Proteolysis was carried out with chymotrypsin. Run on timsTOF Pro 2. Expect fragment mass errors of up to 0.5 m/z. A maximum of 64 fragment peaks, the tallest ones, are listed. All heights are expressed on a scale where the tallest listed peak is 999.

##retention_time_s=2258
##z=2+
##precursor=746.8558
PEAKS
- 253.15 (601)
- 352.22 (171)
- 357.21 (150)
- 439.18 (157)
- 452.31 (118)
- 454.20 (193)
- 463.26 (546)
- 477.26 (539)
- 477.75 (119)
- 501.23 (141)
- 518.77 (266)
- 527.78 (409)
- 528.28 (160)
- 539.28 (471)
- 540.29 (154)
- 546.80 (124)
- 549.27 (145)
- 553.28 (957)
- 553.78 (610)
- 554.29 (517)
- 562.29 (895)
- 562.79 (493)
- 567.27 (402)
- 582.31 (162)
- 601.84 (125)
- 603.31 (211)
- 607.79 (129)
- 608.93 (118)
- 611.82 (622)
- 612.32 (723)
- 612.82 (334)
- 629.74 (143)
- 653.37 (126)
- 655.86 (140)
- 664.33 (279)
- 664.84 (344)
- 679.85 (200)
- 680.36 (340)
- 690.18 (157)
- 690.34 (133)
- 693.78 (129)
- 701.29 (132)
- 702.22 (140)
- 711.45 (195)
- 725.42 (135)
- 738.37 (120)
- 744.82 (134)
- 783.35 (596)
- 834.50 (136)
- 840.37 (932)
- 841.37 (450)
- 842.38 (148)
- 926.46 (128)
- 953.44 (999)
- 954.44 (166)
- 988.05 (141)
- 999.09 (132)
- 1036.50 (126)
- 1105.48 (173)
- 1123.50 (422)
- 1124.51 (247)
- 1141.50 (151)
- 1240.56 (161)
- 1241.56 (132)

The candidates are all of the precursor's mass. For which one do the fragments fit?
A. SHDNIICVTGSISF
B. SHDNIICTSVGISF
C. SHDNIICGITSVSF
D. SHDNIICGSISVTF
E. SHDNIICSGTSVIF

Final answer: C, SHDNIICGITSVSF.

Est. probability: 99%
Peaks accounted for: {"y2": 253.15, "y3": 352.22, "y4": 439.18, "y5": 540.29, "y6": 653.37, "y9": 926.46, "b4": 454.20, "b5": 567.27, "b6": 680.36, "b7": 783.35, "b8": 840.37, "b9": 953.44, "b9++": 477.26, "b10++": 527.78, "b11": 1141.50, "b12": 1240.56, "b13++": 664.33, "b5-H2O": 549.27, "b10-H2O": 1036.50, "b11-H2O": 1123.50, "a5": 539.28, "b8 M+1": 841.37, "b9 M+1": 954.44, "b12 M+1": 1241.56}